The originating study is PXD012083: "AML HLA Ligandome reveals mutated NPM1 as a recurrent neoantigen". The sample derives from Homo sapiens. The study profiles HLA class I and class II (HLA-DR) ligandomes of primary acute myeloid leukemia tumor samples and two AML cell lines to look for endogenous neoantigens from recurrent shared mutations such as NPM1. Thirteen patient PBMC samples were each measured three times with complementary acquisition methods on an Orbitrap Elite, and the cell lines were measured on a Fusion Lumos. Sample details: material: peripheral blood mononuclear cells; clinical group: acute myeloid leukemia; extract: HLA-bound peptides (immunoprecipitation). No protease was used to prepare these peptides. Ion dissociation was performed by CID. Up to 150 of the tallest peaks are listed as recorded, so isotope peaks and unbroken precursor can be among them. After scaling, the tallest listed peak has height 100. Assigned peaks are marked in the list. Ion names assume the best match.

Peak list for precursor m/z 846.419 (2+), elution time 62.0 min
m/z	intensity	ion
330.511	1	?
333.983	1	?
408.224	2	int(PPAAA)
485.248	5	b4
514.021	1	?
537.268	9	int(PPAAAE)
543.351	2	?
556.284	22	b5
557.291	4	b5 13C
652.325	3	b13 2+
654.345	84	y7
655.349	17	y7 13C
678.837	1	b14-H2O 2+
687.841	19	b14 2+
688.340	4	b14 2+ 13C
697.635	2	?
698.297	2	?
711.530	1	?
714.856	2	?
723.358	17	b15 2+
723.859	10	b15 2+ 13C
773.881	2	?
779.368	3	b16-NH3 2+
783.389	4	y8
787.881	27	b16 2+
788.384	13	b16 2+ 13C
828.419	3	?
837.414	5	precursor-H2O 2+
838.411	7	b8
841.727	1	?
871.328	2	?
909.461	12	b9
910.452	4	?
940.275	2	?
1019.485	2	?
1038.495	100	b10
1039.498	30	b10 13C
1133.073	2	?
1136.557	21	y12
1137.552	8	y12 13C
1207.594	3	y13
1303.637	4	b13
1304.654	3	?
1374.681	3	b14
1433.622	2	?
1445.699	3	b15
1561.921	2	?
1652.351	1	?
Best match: RAQEAPGQAEPPAAAEV
Est. probability: 99%
Mods: none
Molecular formula: C71H114N22O26
Calculated monoisotopic mass: 1690.8275 Da
Bonds covered: 9 of 16
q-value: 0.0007
Protein match: Na(+)/H(+) exchange regulatory cofactor NHE-RF1 (NHERF1, O14745)
Residues: 112-128
Neutral mass: 1690.823 Da
Residues whose order the peaks leave open: R1-E4, P6-Q8, P11-A13